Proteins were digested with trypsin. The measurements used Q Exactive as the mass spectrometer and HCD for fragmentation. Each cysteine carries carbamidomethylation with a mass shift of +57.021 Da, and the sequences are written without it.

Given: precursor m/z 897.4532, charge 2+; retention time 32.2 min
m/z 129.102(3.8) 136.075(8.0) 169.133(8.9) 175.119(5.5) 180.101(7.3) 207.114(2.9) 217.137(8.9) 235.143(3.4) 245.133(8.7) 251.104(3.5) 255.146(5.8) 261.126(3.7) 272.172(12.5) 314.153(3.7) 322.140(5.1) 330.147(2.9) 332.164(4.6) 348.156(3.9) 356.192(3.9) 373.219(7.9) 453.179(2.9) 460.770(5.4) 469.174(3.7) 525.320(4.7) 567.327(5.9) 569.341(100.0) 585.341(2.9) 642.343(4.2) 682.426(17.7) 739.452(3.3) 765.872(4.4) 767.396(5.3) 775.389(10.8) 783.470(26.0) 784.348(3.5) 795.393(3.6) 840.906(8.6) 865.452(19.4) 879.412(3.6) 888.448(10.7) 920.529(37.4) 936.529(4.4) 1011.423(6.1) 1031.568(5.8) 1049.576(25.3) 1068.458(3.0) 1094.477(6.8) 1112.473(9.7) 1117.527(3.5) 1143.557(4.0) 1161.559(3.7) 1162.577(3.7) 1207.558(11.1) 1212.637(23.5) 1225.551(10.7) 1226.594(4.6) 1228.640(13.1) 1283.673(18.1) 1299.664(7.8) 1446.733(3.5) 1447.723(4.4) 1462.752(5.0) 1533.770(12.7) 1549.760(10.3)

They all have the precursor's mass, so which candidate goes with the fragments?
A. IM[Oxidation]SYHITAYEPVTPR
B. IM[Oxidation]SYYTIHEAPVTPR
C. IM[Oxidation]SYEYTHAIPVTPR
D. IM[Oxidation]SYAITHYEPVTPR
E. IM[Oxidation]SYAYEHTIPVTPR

Candidate E, IM[Oxidation]SYAYEHTIPVTPR.

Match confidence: 99%
Fragment matches: 175.119 -> y1, 272.172 -> y2, 373.219 -> y3, 569.341 -> y5, 682.426 -> y6, 783.470 -> y7, 920.529 -> y8, 460.770 -> y8^2+, 1049.576 -> y9, 1212.637 -> y10, 1283.673 -> y11, 642.343 -> y11^2+, 1446.733 -> y12, 1533.770 -> y13, 767.396 -> y13^2+, 840.906 -> y14^2+, 261.126 -> b2, 348.156 -> b3, 1011.423 -> b8, 1112.473 -> b9, 1225.551 -> b10, 255.146 -> y2-NH3, 356.192 -> y3-NH3, 1031.568 -> y9-H2O, 330.147 -> b3-H2O, 1161.559 -> b10-CH4SO, 865.452 -> p-CH4SO^2+, 888.448 -> p-H2O^2+, 251.104 -> int. SY, 322.140 -> int. SYA, 469.174 -> int. M[Oxidation]SYA, 136.075 -> Imm-Y